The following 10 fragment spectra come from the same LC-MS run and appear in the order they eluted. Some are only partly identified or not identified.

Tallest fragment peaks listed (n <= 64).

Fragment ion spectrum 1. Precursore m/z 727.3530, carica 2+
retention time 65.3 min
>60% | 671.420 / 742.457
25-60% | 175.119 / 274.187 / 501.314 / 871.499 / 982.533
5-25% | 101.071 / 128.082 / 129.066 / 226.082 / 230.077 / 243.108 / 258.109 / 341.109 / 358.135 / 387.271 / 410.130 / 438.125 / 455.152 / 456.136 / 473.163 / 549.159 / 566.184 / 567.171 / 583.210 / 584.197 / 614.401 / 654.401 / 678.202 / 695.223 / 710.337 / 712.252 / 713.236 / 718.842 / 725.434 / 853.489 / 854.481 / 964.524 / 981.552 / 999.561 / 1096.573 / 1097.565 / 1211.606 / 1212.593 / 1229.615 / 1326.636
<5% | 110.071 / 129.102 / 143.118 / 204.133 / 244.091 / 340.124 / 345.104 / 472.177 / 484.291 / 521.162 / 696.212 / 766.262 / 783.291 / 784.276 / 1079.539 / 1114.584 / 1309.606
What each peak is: 101.071 a2, 129.066 b2, 175.119 y1, 226.082 b3-NH3, 230.077 internal-ND, 243.108 b3, 258.109 internal-QE, 274.187 y2, 340.124 b4-H2O, 341.109 b4-NH3, 358.135 b4, 387.271 y3, 438.125 b5-NH3, 455.152 b5, 484.291 y4-NH3, 501.314 y4, 566.184 b6-NH3, 583.210 b6, 614.401 y5, 671.420 y6, 695.223 b7-NH3, 712.252 b7, 718.842 prec-NH3++, 725.434 y7-NH3, 742.457 y7, 766.262 b8-NH3, 783.291 b8, 853.489 y8-H2O, 871.499 y8, 981.552 y9-H2O, 982.533 y9-NH3, 999.561 y9, 1079.539 y10-NH3, 1096.573 y10, 1211.606 y11
Peptide matches:
1. GANDD[Dehydrated]QEAGINIVR, probability 0.85
Monoisotopic mass: 1452.6957 Da
Precursor mass error: -2.9 ppm
Bonds covered: 12 of 13
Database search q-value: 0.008
Neutral mass: 1452.691 Da

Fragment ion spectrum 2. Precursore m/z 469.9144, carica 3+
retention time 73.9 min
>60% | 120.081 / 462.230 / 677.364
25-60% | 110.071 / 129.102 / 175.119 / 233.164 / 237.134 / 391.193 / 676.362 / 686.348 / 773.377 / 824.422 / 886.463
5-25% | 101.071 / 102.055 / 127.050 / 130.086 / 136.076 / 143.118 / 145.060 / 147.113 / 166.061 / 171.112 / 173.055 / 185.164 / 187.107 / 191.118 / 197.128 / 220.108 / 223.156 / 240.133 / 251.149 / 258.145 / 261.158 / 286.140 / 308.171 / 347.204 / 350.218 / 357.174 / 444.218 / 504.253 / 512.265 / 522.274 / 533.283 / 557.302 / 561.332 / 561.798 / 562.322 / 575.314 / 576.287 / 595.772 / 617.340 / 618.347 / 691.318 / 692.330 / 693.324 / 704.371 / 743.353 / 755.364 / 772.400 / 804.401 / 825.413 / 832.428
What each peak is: 102.055 E immonium, 110.071 H immonium, 145.060 a2, 173.055 b2, 175.119 y1, 258.145 a3, 286.140 b3, 350.218 internal-LVH, 391.193 y3, 444.218 y4-H2O, 462.230 y4, 504.253 b5-H2O, 512.265 y9++, 557.302 y5-H2O, 561.798 y10++, 575.314 y5, 617.340 b6-H2O, 686.348 y6, 704.371 b7-H2O, 755.364 y7-H2O, 773.377 y7, 886.463 y8
Peptide matches:
1. DGLVHISQ[Ammonia-loss]LASER, probability 0.75
Neutral mass: 1406.721 Da

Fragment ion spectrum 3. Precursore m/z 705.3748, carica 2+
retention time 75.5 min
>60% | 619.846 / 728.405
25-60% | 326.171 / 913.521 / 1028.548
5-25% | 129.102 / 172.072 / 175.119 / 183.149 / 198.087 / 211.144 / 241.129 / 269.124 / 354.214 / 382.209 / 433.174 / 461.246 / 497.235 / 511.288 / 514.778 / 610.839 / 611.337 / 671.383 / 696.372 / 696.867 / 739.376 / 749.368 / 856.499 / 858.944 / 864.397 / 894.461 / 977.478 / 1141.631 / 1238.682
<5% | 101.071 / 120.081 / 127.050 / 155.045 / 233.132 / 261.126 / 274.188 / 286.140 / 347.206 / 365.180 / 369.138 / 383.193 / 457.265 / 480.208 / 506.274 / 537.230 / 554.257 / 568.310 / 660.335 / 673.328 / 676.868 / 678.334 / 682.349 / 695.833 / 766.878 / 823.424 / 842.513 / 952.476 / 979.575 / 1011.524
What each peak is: 155.045 b2-NH3, 172.072 b2, 175.119 y1, 183.149 internal-PI-CO, 211.144 internal-PI, 241.129 a3, 269.124 b3, 286.140 internal-IDG, 326.171 internal-PID, 347.206 y3, 354.214 a4, 365.180 b4-NH3, 382.209 b4, 383.193 internal-PIDG, 457.265 y9++, 461.246 y4, 480.208 b5-NH3, 497.235 b5, 511.288 internal-PIDGK, 514.778 y10++, 537.230 b6-NH3, 554.257 b6, 568.310 internal-PIDGKG, 610.839 y12-H2O++, 611.337 y12-NH3++, 619.846 y12++, 671.383 y6, 676.868 y13++, 682.349 b7, 696.372 prec-H2O++, 696.867 prec-NH3++, 728.405 y7, 739.376 b8, 856.499 y8, 913.521 y9, 1011.524 y10-NH3, 1028.548 y10, 1141.631 y11, 1238.682 y12
Peptide matches:
1. GNPIDGKGPINATR, probability 0.99
Monoisotopic mass: 1408.7423 Da
Precursor mass error: -5.1 ppm
Bonds covered: 11 of 13
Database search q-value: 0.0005
Neutral mass: 1408.735 Da

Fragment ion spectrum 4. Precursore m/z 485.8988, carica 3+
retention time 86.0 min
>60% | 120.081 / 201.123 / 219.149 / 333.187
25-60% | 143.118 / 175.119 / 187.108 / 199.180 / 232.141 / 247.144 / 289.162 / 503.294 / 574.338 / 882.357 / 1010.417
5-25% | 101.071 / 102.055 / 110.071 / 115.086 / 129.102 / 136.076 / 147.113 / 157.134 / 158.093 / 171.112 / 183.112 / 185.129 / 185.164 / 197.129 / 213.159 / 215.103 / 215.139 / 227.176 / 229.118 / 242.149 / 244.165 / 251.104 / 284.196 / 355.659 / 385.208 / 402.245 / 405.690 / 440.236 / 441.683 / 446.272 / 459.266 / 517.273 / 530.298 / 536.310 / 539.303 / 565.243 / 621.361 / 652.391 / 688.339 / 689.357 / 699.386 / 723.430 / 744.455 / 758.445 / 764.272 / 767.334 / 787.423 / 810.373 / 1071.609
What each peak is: 120.081 F immonium, 143.118 internal-IG-CO, 158.093 y1-NH3, 171.112 internal-IG, 175.119 y1, 185.164 internal-VI-CO, 197.129 internal-LT-H2O, 213.159 internal-VI, 215.139 internal-LT, 219.149 a2, 232.141 y2, 242.149 internal-AGL, 247.144 b2, 333.187 y3, 446.272 y4, 503.294 y5, 689.357 y7, 767.334 b8, 882.357 b9, 1010.417 b11
Peptide matches:
1. FVIGGPDGDAGLTGR + an aluminium ion in place of three protons (+23.958 Da) (site open), probability 0.90
Neutral mass: 1454.675 Da

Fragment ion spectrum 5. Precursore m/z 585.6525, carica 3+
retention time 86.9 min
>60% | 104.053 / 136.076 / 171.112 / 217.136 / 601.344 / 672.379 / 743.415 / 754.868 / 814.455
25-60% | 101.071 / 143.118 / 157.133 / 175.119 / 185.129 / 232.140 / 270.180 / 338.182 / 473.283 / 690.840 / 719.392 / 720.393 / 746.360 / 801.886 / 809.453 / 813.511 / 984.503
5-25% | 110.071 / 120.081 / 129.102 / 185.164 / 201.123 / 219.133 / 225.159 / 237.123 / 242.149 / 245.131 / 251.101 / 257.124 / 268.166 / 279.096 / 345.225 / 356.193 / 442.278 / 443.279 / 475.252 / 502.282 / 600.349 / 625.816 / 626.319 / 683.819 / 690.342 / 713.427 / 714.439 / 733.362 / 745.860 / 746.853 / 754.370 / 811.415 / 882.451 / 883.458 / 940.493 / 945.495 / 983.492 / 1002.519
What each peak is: 101.071 Q immonium, 104.053 M immonium, 143.118 a2, 171.112 b2, 175.119 y1, 232.140 y2, 270.180 b3, 345.225 y3, 473.283 y4, 601.344 y5, 672.379 y6, 743.415 y7, 809.453 b10, 814.455 y8, 940.493 b11, 945.495 y9, 1002.519 y10
Peptide matches:
1. VAVIGSGPAGMAAAQQLGR selected as M+1, probability 0.99
Monoisotopic mass: 1752.9305 Da
Bonds covered: 12 of 18
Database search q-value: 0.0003
Neutral mass: 1753.936 Da (M+1 peak)

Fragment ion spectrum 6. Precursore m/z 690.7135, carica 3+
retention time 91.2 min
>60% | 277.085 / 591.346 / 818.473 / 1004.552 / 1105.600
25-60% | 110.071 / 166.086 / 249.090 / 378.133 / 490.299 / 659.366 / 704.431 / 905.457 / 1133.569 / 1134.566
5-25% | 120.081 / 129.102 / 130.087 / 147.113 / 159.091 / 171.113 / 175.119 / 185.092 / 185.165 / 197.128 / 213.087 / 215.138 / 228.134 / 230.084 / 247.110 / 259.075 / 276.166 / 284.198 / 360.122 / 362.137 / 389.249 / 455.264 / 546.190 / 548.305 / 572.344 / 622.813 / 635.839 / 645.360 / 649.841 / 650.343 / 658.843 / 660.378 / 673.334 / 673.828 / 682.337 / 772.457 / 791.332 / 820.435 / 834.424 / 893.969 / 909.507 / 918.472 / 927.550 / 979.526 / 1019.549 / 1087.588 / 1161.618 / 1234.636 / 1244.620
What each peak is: 110.071 H immonium, 120.081 F immonium, 129.102 y1-H2O, 130.087 y1-NH3, 147.113 y1, 171.113 b2, 284.198 b3, 455.264 y9++, 572.344 y6, 649.841 b12++, 650.343 b12++ iso1, 659.366 y7, 772.457 y8, 820.435 y16++, 893.969 y17++, 909.507 y9, 1161.618 b11
Peptide matches:
1. LGLFGDKITTDHISPAGSIK, probability 0.90
Monoisotopic mass: 2069.1157 Da
Precursor mass error: +1.4 ppm
Bonds covered: 8 of 19
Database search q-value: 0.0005
Neutral mass: 2069.119 Da

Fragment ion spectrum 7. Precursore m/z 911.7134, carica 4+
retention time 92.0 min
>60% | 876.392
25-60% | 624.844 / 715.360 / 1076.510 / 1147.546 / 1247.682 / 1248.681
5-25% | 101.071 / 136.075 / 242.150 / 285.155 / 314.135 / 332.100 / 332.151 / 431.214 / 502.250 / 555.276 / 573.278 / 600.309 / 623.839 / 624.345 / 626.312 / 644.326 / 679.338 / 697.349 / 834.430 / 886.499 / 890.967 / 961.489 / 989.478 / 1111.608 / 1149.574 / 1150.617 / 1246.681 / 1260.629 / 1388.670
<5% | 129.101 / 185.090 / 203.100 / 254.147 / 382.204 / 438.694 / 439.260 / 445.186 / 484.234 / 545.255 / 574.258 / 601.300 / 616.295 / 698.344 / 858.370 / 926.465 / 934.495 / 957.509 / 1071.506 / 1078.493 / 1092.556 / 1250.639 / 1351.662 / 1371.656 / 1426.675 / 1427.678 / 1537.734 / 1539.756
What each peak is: 101.071 Q immonium, 129.101 y1-H2O, 136.075 Y immonium, 185.090 b2-H2O, 203.100 b2, 242.150 internal-IQ, 285.155 internal-AAAA, 314.135 b3-H2O, 431.214 b4, 438.694 y8++, 484.234 b5-H2O, 502.250 b5, 545.255 y5-H2O, 555.276 b6-H2O, 626.312 b7-H2O, 644.326 b7, 697.349 b8-H2O, 715.360 b8, 858.370 y8-H2O, 876.392 y8, 989.478 y9, 1076.510 y10, 1147.546 y11, 1260.629 y12, 1371.656 y13-NH3, 1388.670 y13
Peptide matches:
1. TTEVAAAAPAAAKPQQAASAGGYGIQIASLPSEDEATK selected as M+2, probability 0.75
2. TTEVAAAAPAAAKPQQ[Deamidated]AASAGGYGIQIASLPSEDEATK selected as M+1, probability 0.05
3. TTEVAAAAPAAAKPQ[Deamidated]QAASAGGYGIQIASLPSEDEATK selected as M+1, probability 0.05
Neutral mass: 3642.824 Da (M+2 peak)

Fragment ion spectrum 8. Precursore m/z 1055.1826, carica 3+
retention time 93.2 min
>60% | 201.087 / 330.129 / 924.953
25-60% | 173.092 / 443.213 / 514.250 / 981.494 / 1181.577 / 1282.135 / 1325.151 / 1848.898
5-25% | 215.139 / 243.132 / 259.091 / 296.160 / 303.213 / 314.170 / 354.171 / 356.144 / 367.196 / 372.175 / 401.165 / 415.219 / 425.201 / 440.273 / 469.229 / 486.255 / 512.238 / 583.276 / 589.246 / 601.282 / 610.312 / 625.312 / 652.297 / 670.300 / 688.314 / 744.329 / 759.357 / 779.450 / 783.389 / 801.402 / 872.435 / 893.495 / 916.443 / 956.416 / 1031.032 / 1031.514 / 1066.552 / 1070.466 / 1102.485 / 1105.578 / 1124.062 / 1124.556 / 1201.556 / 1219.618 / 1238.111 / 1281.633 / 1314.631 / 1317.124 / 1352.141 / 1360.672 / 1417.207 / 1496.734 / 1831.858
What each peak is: 173.092 a2, 201.087 b2, 215.139 internal-EL-CO, 243.132 internal-EL, 259.091 internal-EE, 296.160 internal-ELA-H2O, 303.213 y2, 314.170 internal-ELA, 330.129 b3, 372.175 internal-EEL, 401.165 internal-DDAV, 415.219 a4, 425.201 b4-H2O, 440.273 y3, 443.213 b4, 486.255 a5, 514.250 b5, 583.276 b6-H2O, 601.282 b6, 610.312 y10++, 670.300 b7-H2O, 688.314 b7, 744.329 internal-PQQFEN, 779.450 y6, 783.389 b8-H2O, 801.402 b8, 893.495 y7, 924.953 y15++, 981.494 y16++, 1031.032 y17++, 1066.552 y18++, 1102.485 b11, 1105.578 y9, 1124.062 y19++, 1124.556 y19++ iso1, 1181.577 y20++, 1201.556 b12, 1219.618 y10, 1238.111 y21++, 1281.633 y22++, 1282.135 y22++ iso1, 1314.631 b13, 1325.151 y23++, 1352.141 y24-NH3++, 1360.672 y24++, 1417.207 y25++, 1831.858 y15-NH3, 1848.898 y15
Peptide matches:
1. AEELASSLDDAVIPQQFENPDNPEIHRK selected as M+1, probability 0.99
Monoisotopic mass: 3161.5265 Da
Bonds covered: 18 of 27
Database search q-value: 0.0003
Neutral mass: 3162.526 Da (M+1 peak)

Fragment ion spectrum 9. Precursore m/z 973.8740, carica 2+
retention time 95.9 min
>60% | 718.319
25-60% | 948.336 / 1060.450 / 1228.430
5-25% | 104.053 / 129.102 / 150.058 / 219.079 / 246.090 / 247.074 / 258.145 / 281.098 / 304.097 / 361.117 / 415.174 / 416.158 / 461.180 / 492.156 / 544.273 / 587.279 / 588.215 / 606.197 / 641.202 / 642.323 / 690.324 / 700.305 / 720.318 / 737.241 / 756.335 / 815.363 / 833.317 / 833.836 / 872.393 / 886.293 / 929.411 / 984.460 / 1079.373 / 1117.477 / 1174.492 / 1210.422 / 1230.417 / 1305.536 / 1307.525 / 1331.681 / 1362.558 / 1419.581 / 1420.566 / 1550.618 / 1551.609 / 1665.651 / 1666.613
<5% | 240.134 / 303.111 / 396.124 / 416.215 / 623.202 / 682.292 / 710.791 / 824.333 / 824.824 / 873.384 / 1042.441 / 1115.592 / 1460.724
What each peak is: 104.053 M immonium, 150.058 y1, 219.079 internal-MD-CO, 240.134 b2-H2O, 246.090 internal-GGM, 247.074 internal-MD, 258.145 b2, 281.098 y2, 303.111 internal-GGGM, 304.097 internal-GMD, 361.117 internal-GGMD, 396.124 y3, 416.215 b4, 587.279 b7, 623.202 y6-H2O, 641.202 y6, 690.324 a8, 700.305 b8-H2O, 718.319 b8, 815.363 b9, 824.333 b19-H2O++, 824.824 b19-NH3++, 833.317 b19++, 872.393 b10, 886.293 y9, 929.411 b11, 1042.441 b12-H2O, 1060.450 b12, 1117.477 b13, 1174.492 b14, 1210.422 y13-H2O, 1228.430 y13, 1305.536 b15, 1362.558 b16, 1419.581 b17, 1550.618 b18, 1551.609 b18 iso1, 1665.651 b19
Peptide matches:
1. KESAGGGMPGGMGGMGGMDMM selected as M+1, probability 0.99
Monoisotopic mass: 1944.7331 Da
Bonds covered: 16 of 20
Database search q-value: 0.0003
Neutral mass: 1945.733 Da (M+1 peak)

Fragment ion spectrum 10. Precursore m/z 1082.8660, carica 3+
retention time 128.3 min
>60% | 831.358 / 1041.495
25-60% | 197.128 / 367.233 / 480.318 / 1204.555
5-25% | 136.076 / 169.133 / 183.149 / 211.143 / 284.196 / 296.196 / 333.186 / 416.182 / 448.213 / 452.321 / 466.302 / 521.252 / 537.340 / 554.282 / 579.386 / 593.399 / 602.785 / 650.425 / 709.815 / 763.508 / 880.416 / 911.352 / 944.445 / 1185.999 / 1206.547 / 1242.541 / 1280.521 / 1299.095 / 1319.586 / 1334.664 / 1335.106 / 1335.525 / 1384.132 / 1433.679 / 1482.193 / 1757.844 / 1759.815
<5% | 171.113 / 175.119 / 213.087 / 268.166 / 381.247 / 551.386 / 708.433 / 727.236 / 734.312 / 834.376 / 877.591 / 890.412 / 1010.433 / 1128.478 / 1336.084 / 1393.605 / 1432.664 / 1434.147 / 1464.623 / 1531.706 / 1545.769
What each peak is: 136.076 Y immonium, 169.133 internal-PV-CO, 171.113 b2, 175.119 y1, 183.149 internal-IP-CO, 197.128 internal-PV, 211.143 internal-IP, 213.087 internal-PD, 268.166 internal-GIP, 284.196 b3, 296.196 internal-PVV, 333.186 y3, 367.233 internal-GIPV, 381.247 b4, 416.182 y8++, 448.213 y4, 452.321 a5, 480.318 b5, 521.252 y10++, 554.282 internal-PDLID, 579.386 b6, 593.399 internal-PVVAII, 602.785 y11++, 650.425 b7, 734.312 y7, 763.508 b8, 831.358 y8, 944.445 y9, 1041.495 y10, 1128.478 y20++, 1185.999 y21++, 1204.555 y11, 1242.541 y22++, 1299.095 y23++, 1319.586 y12, 1384.132 y25++, 1432.664 y13, 1433.679 y26++, 1482.193 y27++, 1545.769 y14, 1757.844 y16
Peptide matches:
1. LGIPVVAIIDSNC[Carbamidomethyl]DPDLIDYPIPGNDDASR, carrying a sodium ion in place of a proton (+21.982 Da) at an undetermined site, probability 0.90
Neutral mass: 3245.576 Da

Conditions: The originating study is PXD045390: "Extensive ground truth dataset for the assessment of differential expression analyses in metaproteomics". Peptides were produced with trypsin as the protease. Recorded with HCD fragmentation (instrument: Orbitrap Exploris 480).